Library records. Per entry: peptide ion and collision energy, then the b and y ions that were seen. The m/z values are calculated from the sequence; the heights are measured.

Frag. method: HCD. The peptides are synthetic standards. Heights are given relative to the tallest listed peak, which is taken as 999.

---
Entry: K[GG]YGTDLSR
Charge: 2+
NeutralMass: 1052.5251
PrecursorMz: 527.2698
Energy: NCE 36
masses: [175.119,262.151,375.235,406.208,463.230,490.262,591.310,648.331,811.394]
heights: [80,40,210,40,20,60,70,999,569]
ann: ["y1","y2","y3","b2","b3","y4","y5","y6","y7"]

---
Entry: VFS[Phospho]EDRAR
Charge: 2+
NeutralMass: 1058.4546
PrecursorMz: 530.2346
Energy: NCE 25
masses: [175.119,246.156,247.144,259.146,323.667,402.257,407.166,407.660,414.142,480.700,517.284,646.327,658.212,813.325,814.313,885.350]
heights: [390,210,190,270,619,789,999,200,80,420,170,140,300,480,210,130]
ann: ["y1","y2","b2","y4^2","y5^2","y3","y6^2","b6^2","b3","y7^2","y4","y5","b5","y6","b6","b7"]

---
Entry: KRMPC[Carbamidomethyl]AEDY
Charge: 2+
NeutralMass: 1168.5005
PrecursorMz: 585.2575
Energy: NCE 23
masses: [182.081,285.203,297.108,372.686,416.244,426.151,437.207,494.721,497.188,513.297,673.327,744.364,754.271,873.407,885.312,988.434,1041.413]
heights: [50,20,100,20,40,20,240,999,20,10,30,60,50,110,60,60,30]
ann: ["y1","b2","y2","b6^2","b3","y3","b7^2","b8^2","y4","b4","b5","b6","y6","b7","y7","b8","y8"]

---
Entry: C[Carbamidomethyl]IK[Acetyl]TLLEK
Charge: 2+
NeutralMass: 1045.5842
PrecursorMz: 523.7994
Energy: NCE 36
masses: [147.113,274.122,276.155,387.242,389.239,443.784,444.228,502.324,545.275,603.371,658.359,773.477,886.561]
heights: [420,170,290,40,350,50,200,240,120,509,40,999,110]
ann: ["y1","b2","y2","y6^2","y3","y7^2","b3","y4","b4","y5","b5","y6","y7"]

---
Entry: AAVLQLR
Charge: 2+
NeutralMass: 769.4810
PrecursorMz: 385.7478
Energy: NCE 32
masses: [143.081,175.119,242.150,265.176,288.203,355.234,416.262,529.346,628.414,699.451]
heights: [260,190,190,30,110,20,480,999,569,100]
ann: ["b2","y1","b3","y4^2","y2","b4","y3","y4","y5","y6"]

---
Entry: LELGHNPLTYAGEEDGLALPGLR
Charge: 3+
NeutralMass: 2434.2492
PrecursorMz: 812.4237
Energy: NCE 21
masses: [175.119,243.134,345.224,442.277,488.267,520.790,555.361,569.798,585.312,605.317,613.822,626.398,633.828,649.341,664.341,698.349,730.873,739.482,761.394,762.870,796.504,820.384,848.894,874.478,905.436,911.531,940.955,975.526,997.497,1040.573,1138.589,1169.616,1209.626,1226.638,1266.648,1297.675,1395.690,1460.738]
heights: [52,26,13,999,13,39,454,65,26,104,26,636,52,39,52,169,52,104,13,156,221,169,246,104,234,272,350,104,208,156,91,39,117,130,26,26,39,26]
ann: ["y1","b2","y3","y4","b9^2","y10^2","y5","b10^2","y11^2","b11^2","y12^2","y6","b12^2","y13^2","b6","b13^2","y14^2","y7","b7","b14^2","y8","b15^2","b16^2","b8","b17^2","y9","b18^2","b9","b19^2","y10","b10","y11","b11","y12","b12","y13","b13","y14"]